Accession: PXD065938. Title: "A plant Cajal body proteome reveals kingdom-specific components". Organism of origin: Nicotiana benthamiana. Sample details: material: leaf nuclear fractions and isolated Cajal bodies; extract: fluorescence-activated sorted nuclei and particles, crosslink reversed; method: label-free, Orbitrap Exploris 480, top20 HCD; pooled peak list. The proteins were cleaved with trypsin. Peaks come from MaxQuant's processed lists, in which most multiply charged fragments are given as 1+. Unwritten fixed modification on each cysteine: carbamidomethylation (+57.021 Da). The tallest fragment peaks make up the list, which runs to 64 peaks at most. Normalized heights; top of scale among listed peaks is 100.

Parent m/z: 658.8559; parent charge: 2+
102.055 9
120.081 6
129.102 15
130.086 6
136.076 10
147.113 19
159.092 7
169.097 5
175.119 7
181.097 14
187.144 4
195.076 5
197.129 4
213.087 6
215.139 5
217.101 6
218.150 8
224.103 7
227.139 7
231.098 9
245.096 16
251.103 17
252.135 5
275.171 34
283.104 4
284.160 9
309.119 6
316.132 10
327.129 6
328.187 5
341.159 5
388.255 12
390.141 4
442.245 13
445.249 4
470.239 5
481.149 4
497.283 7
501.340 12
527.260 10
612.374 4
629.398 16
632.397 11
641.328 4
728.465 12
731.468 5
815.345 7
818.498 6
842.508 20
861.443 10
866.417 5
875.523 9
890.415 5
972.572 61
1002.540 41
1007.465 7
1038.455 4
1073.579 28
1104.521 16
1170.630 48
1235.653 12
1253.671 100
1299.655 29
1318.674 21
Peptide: ETNPGSVATIVTK
Chance of being right: 0.99
Molecular formula: C56H97N15O21; Calculated monoisotopic mass: 1315.6983 Da; Error: -0.8 ppm; Bonds covered: 7 of 12; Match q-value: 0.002; Precursor neutral mass: 1315.697 Da
Fragment ions:
102.055 9 a(1)
120.081 6 unassigned
129.102 15 y(1)-H2O
130.086 6 y(1)-NH3
136.076 10 unassigned
147.113 19 y(1)
159.092 7 unassigned
169.097 5 unassigned
175.119 7 unassigned
181.097 14 unassigned
187.144 4 unassigned
195.076 5 unassigned
197.129 4 unassigned
213.087 6 b(2)-H2O
215.139 5 unassigned
217.101 6 unassigned
218.150 8 unassigned
224.103 7 unassigned
227.139 7 unassigned
231.098 9 b(2)
245.096 16 unassigned
251.103 17 unassigned
252.135 5 unassigned
275.171 34 unassigned
283.104 4 unassigned
284.160 9 unassigned
309.119 6 unassigned
316.132 10 unassigned
327.129 6 b(3)-H2O
328.187 5 unassigned
341.159 5 unassigned
388.255 12 unassigned
390.141 4 unassigned
442.245 13 unassigned
445.249 4 unassigned
470.239 5 unassigned
481.149 4 unassigned
497.283 7 unassigned
501.340 12 unassigned
527.260 10 unassigned
612.374 4 unassigned
629.398 16 unassigned
632.397 11 y(6)
641.328 4 unassigned
728.465 12 unassigned
731.468 5 y(7)
815.345 7 unassigned
818.498 6 y(8)
842.508 20 unassigned
861.443 10 unassigned
866.417 5 unassigned
875.523 9 y(9)
890.415 5 unassigned
972.572 61 y(10)
1002.540 41 unassigned
1007.465 7 unassigned
1038.455 4 unassigned
1073.579 28 unassigned
1104.521 16 unassigned
1170.630 48 y(12)-NH3
1235.653 12 unassigned
1253.671 100 unassigned
1299.655 29 unassigned
1318.674 21 unassigned